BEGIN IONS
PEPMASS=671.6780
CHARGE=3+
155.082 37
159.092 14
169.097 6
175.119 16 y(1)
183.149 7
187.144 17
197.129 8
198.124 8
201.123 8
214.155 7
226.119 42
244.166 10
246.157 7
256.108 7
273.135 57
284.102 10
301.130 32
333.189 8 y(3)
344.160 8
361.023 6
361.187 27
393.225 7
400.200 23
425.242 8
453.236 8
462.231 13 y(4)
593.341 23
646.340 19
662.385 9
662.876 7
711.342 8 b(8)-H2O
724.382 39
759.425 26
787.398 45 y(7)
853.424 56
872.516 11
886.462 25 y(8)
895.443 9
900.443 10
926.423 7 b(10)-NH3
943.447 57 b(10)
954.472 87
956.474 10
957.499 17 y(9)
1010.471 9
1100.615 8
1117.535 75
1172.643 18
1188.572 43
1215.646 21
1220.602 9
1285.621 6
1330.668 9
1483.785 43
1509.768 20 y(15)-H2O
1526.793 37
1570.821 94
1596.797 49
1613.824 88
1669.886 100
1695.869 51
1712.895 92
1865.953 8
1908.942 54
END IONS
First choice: VGTGK(+43.01)GDAVDIAVDPIEGTR
Certainty: 0.25
Next best: (+43.01)-VGTGKGDAVDIAVDPIEGTR 0.10
Neutral mass: 2012.012 Da

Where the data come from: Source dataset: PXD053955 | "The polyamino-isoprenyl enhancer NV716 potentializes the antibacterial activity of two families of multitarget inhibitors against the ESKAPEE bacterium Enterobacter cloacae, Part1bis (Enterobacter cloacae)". The biological material was derived from Enterobacter cloacae. The sample: strain: ATCC 23355; material: cell lysate; extract: streptavidin enrichment of click-labelled proteins. Protease used: trypsin. Mass spectrometer used: Q Exactive Plus. Fragment peaks have been charge-reduced to 1+ wherever their charge could be determined.